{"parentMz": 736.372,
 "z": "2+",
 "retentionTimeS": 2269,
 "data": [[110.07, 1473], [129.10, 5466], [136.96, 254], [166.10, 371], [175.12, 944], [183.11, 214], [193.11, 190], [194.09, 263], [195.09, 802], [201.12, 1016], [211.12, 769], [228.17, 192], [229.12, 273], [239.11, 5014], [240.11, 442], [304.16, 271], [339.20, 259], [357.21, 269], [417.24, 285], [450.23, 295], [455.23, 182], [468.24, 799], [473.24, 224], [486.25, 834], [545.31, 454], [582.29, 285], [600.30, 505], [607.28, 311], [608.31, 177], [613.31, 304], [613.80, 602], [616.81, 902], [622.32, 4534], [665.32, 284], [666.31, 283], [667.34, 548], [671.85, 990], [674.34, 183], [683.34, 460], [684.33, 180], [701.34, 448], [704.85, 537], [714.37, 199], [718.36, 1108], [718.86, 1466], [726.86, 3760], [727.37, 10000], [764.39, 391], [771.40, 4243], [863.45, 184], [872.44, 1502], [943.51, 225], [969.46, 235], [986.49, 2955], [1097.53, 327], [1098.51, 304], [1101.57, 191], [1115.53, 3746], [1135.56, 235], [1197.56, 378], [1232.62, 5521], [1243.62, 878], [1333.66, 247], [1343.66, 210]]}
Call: EVKENTPEQLER
P(correct): 99%
Molecular formula: C61H102N18O24
Monoisotopic mass: 1470.7314 Da
Bond coverage: 11 of 11
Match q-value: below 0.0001
Neutral mass: 1470.729 Da
Order not fixed by the main ion series: none
Peaks accounted for: 175.12 [y1], 304.16 [y2], 417.24 [y3], 545.31 [y4], 674.34 [y5], 771.40 [y6], 872.44 [y7], 986.49 [y8], 1115.53 [y9], 1243.62 [y10], 622.32 [y10^2], 671.85 [y11^2], 229.12 [b2], 357.21 [b3], 486.25 [b4], 600.30 [b5], 701.34 [b6], 969.46 [y8-17], 1098.51 [y9-17], 613.31 [y10-18^2], 613.80 [y10-17^2], 339.20 [b3-18], 468.24 [b4-18], 582.29 [b5-18], 683.34 [b6-18], 201.12 [a2], 727.37 [precursor-18^2], 228.17 [internal VK], 473.24 [internal KENT]
Probable second peptide in the scan: HTPGNTVSNLSSTR (2+, m/z 735.87): 239.11 [b2], 450.23 [y4], 764.39 [y7], 863.45 [y8], 1135.56 [y11], 1232.62 [y12], 1333.66 [y13]

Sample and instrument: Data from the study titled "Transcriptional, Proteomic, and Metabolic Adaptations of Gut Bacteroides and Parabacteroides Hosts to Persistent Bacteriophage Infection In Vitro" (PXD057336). Proteins were proteolysed with trypsin. Mass spectrometer: Orbitrap Exploris 480. Fragmentation method: HCD.